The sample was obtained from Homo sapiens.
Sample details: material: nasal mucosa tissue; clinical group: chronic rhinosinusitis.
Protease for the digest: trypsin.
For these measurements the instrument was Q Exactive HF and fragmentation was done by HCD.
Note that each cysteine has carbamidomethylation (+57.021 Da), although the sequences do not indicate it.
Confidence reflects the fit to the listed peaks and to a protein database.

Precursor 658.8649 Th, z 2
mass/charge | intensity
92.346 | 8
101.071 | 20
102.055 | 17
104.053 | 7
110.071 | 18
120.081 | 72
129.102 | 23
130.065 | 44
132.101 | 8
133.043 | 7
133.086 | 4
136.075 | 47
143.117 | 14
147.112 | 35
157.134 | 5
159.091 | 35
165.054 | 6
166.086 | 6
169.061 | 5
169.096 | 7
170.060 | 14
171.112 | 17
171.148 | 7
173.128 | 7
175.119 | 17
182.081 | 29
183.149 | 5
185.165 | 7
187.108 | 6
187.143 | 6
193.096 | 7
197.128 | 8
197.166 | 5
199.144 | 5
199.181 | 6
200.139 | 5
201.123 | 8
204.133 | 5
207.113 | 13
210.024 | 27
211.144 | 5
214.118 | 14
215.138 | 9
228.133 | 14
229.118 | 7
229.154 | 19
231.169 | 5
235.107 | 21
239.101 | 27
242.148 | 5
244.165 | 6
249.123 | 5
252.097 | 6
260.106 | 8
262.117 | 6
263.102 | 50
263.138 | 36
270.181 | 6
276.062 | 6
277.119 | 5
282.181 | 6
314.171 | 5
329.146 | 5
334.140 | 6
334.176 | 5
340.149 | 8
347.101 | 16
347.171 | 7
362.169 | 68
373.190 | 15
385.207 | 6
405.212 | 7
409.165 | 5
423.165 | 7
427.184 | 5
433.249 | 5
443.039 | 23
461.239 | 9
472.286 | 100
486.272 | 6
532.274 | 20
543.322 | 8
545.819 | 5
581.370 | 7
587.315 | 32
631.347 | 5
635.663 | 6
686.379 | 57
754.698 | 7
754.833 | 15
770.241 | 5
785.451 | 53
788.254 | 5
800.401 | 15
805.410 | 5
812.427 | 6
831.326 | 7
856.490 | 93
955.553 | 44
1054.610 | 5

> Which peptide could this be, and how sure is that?
FDVVAVVDPVTR (prob. 0.99)

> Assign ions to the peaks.
120.081 -> Imm-F | 143.117 -> int VA-CO | 171.112 -> int VA | 171.148 -> int VV-CO | 173.128 -> int VT-CO | 175.119 -> y1 | 197.128 -> int PV | 199.144 -> int VV | 201.123 -> int VT | 235.107 -> a2 | 263.102 -> b2 | 270.181 -> int VVA | 314.171 -> int DVV | 334.176 -> a3 | 362.169 -> b3 | 385.207 -> int DVVA | 461.239 -> b4 | 472.286 -> y4 | 532.274 -> b5 | 587.315 -> y5 | 631.347 -> b6 | 686.379 -> y6 | 785.451 -> y7 | 856.490 -> y8 | 955.553 -> y9 | 1054.610 -> y10

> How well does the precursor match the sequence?
The deviation from the calculated m/z of 658.8641 is +1.2 ppm.

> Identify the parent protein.
UDP-glucose:glycoprotein glucosyltransferase 1 (UGGT1, Q9NYU2), residues 987 to 998.

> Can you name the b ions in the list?
b2, b3, b4, b5 and b6.

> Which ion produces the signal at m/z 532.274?
The peak at m/z 532.274 is the ion b5, which here means the first 5 residues (FDVVA), charge 1+.